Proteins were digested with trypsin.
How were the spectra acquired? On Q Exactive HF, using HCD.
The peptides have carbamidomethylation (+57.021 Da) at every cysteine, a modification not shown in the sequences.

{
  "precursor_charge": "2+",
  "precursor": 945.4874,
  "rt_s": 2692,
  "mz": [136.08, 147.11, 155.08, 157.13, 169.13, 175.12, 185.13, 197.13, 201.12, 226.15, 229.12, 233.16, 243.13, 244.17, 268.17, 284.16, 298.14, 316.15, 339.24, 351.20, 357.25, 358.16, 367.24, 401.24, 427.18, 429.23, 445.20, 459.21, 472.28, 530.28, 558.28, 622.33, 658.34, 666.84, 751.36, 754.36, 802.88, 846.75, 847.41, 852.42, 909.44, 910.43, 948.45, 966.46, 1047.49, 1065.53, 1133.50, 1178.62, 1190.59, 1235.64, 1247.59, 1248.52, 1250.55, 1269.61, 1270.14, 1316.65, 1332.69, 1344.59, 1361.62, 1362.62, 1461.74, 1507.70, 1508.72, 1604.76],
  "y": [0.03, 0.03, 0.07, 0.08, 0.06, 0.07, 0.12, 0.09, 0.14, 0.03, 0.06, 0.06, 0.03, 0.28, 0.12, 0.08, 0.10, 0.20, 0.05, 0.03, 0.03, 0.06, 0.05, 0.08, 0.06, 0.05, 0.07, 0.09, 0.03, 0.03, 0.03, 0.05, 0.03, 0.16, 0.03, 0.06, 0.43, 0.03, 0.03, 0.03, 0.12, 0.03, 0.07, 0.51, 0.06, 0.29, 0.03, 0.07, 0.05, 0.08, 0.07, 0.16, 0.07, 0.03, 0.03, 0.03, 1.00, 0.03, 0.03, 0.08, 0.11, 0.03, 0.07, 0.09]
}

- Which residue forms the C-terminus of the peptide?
  That is arginine (R).

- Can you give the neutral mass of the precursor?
  Mass (neutral) 1888.960 Da, computed as (m/z − 1.00728) × 2.

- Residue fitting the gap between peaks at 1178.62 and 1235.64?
  For a gap of 57.02, the match is glycine (G), with residue mass 57.02.

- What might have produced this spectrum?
  1. VTDIEPGLVGGTEFSNVR | very high

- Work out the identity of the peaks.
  [(175.12, "y_1"), (622.33, "y_5"), (852.42, "y_7"), (909.44, "y_8"), (966.46, "y_9"), (1065.53, "y_10"), (1178.62, "y_11"), (1235.64, "y_12"), (1332.69, "y_13"), (666.84, "y_13^2+"), (1461.74, "y_14"), (201.12, "b_2"), (316.15, "b_3"), (429.23, "b_4"), (558.28, "b_5"), (948.45, "y_9-H2O"), (298.14, "b_3-H2O"), (401.24, "a_4"), (530.28, "a_5"), (155.08, "PG internal"), (229.12, "DI internal"), (243.13, "IE internal"), (268.17, "PGL internal"), (358.16, "DIE internal"), (367.24, "PGLV internal"), (459.21, "TDIE internal")]

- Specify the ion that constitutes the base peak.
  m/z: 1332.69 | Ion: y_13 | Description: the last 13 residues (PGLVGGTEFSNVR), charge 1+

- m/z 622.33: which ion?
  At m/z 622.33 the ion is y_5, which denotes the last 5 residues (FSNVR), charge 1+.

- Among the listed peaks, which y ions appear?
  y1, y5, y7, y8, y9, y10, y11, y12, y13 and y14.